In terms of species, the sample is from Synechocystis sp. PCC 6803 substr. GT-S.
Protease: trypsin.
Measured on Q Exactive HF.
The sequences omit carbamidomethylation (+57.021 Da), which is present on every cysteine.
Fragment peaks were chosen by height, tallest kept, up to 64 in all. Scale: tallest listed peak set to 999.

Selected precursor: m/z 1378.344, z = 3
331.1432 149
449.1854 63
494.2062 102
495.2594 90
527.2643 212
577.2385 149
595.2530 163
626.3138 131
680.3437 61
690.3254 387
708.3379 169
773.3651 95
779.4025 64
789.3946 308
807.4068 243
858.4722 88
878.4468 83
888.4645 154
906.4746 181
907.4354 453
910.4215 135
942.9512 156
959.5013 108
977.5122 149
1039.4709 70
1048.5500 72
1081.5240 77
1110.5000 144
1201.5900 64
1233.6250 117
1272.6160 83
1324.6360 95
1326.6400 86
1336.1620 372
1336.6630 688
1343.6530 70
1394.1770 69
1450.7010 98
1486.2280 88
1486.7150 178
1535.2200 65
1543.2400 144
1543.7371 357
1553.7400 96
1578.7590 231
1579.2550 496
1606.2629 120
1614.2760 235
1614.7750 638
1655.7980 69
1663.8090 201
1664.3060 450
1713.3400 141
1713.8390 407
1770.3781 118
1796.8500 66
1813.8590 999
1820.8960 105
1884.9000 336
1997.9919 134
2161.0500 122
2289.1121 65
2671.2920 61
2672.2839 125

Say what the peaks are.
b4 331.14, b5 494.21, y4 495.26, b6-H2O 577.24, b6 595.25, a7 680.34, b7-H2O 690.33, b7 708.34, y6 773.37, b8-H2O 789.39, b8 807.41, b9-H2O 888.46, b9 906.47, y16++ 907.44, y7 910.42, y17++ 942.95, b10-H2O 959.50, b10 977.51, y8 1039.47, b11 1048.55, y9 1110.50, y21++ 1201.59, b13 1233.63, y11 1324.64, y24++ 1336.16, y24++ isotope 1336.66, y26++ 1450.70, y27++ 1486.23, y28++ 1543.24, y28++ isotope 1543.74, y14 1553.74, y29++ 1578.76, y29++ isotope 1579.26, y30++ 1614.28, y30++ isotope 1614.78, y31++ 1663.81, y31++ isotope 1664.31, y32++ 1713.34, b18-H2O 1713.84, y16 1813.86, y17 1884.90, y18 1997.99, y19 2161.05, y20 2289.11

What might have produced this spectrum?
GAMAYTIVVAANANDPATLQYLAPYTGATLAEHFMYQGK
Est. probability: 0.99

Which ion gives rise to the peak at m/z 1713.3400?
m/z 1713.3400, ion y32++, the last 32 residues (VVAANANDPATLQYLAPYTGATLAEHFMYQGK), charge 2+.